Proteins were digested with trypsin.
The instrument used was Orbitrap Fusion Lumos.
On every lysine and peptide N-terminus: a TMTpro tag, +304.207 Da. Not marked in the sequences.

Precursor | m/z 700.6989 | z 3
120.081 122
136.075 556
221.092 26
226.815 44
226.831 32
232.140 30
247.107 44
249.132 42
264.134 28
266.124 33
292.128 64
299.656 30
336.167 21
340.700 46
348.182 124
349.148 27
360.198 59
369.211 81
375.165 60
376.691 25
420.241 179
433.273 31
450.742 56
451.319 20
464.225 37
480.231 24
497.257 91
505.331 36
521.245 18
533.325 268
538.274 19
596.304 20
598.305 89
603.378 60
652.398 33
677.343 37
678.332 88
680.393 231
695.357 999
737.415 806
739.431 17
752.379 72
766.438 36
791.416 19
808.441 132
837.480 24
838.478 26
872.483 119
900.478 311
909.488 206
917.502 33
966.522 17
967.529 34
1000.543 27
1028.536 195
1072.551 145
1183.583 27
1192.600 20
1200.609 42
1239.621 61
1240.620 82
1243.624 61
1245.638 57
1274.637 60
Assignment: N[+0.9840]IFGYQYTIPTHQGR
Chance of being right: 99%
Could also be: nothing close
Molecular formula: C90[13C]7H143N23[15N]2O27; Calculated mass: 2099.0761 Da; Matched intensity: 83%; Observed mass: 2099.075 Da
Annotated peaks:
  120.081 imm. F
  136.075 imm. Y
  221.092 internal GY
  232.140 y2
  249.132 y4²⁺
  264.134 internal YQ-CO
  266.124 internal HQ
  292.128 internal YQ
  299.656 y5²⁺
  336.167 internal PTH
  348.182 y6²⁺
  349.148 internal GYQ
  360.198 y3
  420.241 b1
  464.225 internal PTHQ
  480.231 y4-NH3
  497.257 y4
  505.331 a2
  521.245 internal PTHQG
  533.325 b2
  598.305 y5
  652.398 a3
  677.343 y6-H2O
  678.332 y6-NH3
  680.393 b3
  695.357 y6
  737.415 b4
  791.416 y7-NH3
  808.441 y7
  872.483 a5
  900.478 b5
  909.488 y8
  1000.543 a6
  1028.536 b6
  1072.551 y9
  1183.583 y10-NH3
  1200.609 y10
  1274.637 b8-H2O